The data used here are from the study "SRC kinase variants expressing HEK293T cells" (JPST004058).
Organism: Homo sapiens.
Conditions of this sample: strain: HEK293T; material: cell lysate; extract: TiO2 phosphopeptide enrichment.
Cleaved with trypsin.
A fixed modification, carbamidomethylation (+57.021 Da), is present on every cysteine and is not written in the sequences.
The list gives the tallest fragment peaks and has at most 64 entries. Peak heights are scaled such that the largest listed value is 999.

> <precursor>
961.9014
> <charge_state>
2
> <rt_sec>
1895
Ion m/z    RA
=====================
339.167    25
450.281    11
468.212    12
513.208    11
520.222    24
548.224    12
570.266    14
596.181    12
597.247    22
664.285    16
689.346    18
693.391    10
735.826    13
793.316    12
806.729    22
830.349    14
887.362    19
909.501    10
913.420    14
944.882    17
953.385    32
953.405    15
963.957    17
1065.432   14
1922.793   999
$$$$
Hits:
1) (pyro)-QVQEENFEY(ph)QDFKR - 90%
Modifications: cyclisation to pyroglutamate on the N-terminus and phosphorylation on Y9
Chemical formula: C82H116N21O31P
Calculated monoisotopic mass: 1921.7884 Da
Mass error: -0.1 ppm
Explained intensity: 80%
Protein's organism: Homo sapiens
Stretches of unproven order: Q1-Q3, N6-F7, E8-D11, F12-R14
Ion assignments:
1922.793  precursor
953.385  precursor-NH3++
339.167  b3
597.247  b5
1065.432  y7
468.212  b4
450.281  y3